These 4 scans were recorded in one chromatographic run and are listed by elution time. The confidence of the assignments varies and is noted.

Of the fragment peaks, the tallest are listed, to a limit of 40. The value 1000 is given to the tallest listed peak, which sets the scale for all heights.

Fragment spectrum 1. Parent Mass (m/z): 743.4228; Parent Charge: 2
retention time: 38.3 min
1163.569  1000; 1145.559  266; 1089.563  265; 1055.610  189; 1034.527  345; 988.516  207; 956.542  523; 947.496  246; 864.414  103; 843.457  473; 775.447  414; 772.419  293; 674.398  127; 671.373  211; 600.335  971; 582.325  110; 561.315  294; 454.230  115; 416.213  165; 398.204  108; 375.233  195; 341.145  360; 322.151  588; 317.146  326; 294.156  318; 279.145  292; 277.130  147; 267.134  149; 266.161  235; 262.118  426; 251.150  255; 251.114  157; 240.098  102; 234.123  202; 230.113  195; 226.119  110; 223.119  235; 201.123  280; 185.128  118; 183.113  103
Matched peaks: 600.335: y5 | 671.373: y6 +A | 772.419: y7 +T | 843.457: y8 +A | 956.542: y9 +L | 1055.610: y10 +V | 201.123: b2 +IS | 582.325: y5-H2O | 183.113: b2-H2O | 230.113: internal TGA | 317.146: internal STGA | 341.145: internal PQD | 398.204: internal TAPQ | 454.230: internal PQDL
Matches:
1. ISTGAVLATAPQDLK as its M+1 isotope [90%]
Monoisotopic mass: 1483.8246 Da
Share of listed intensity explained: 38%
Cleavages seen: 7 of 14
Order taken from the database: I1-S2, T3-A5, P11-K15

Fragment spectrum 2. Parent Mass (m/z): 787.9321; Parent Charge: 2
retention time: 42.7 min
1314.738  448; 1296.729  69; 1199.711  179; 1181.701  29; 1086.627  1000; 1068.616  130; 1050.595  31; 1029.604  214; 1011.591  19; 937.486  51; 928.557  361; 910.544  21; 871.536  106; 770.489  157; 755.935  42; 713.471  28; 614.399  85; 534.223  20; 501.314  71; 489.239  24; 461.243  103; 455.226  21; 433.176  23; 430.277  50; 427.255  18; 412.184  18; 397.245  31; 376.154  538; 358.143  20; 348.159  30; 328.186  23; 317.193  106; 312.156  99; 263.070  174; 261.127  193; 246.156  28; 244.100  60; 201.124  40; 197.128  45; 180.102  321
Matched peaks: 246.156: y2 +AR | 317.193: y3 +A | 430.277: y4 +I | 501.314: y5 +A | 614.399: y6 +L | 713.471: y7 +V | 770.489: y8 +G | 871.536: y9 +T | 928.557: y10 +G | 1029.604: y11 +T | 1086.627: y12 +G | 1199.711: y13 +I | 1314.738: y14 +D | 261.127: b2 +IM[Oxidation] | 376.154: b3 +D | 489.239: b4 +I | 910.544: y10-H2O | 1011.591: y11-H2O | 1068.616: y12-H2O | 1181.701: y13-H2O | 1296.729: y14-H2O | 197.128: b2-CH4SO | 312.156: b3-CH4SO | 358.143: b3-H2O | 348.159: a3 | 461.243: a4 | 755.935: prec-CH4SO++ | 263.070: internal M[Oxidation]D | 433.176: internal M[Oxidation]DIG
Matches:
1. IM[Oxidation]DIGTGTGVLAIAAR [99%]
Monoisotopic mass: 1573.8498 Da
Share of listed intensity explained: 87%
Cleavages seen: 13 of 15
Order taken from the database: I1-M2, A15-R16

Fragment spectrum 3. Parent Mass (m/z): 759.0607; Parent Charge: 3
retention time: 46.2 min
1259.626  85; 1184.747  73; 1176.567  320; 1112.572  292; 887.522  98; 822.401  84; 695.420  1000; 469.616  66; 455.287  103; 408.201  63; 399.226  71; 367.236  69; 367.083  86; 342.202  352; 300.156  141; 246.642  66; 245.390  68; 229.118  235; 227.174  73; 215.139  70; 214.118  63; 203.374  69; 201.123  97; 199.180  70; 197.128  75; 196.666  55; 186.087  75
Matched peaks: 1176.567: y10 | 229.118: b2 +ID | 342.202: b3 +L | 455.287: b4 +L | 1112.572: y10-CH4SO | 201.123: a2 | 300.156: internal LAD | 399.226: internal LADV
Matches:
1. IDLLLADVVM[Oxidation]PEM[Oxidation]NGKELSR [60%]

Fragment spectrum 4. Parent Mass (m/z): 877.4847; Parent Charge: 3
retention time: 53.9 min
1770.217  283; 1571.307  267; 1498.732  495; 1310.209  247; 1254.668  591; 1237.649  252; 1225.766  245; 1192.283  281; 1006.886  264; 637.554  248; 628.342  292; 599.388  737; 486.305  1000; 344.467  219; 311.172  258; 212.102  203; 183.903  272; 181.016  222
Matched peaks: 486.305: y4 | 599.388: y5 +I | 1254.668: y11 | 1498.732: y13 +DE | 1237.649: y11-NH3 | 212.102: internal PN | 311.172: internal PNV
Matches:
1. QLIGAPNVLLLDEPTNDLDIPTLR [60%]

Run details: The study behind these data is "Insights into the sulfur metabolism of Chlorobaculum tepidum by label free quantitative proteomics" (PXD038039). Taxonomy: Chlorobaculum tepidum TLS. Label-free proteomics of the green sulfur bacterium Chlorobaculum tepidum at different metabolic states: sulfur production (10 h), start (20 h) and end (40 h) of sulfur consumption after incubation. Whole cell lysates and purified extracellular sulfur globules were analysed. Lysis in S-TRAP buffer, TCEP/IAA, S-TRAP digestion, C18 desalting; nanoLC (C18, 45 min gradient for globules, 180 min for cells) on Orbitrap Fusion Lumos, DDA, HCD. Conditions of this sample: material: extracellular sulfur globules; time: 40 hours post incubation. Enzyme used for proteolysis: trypsin. Dissociation method: HCD.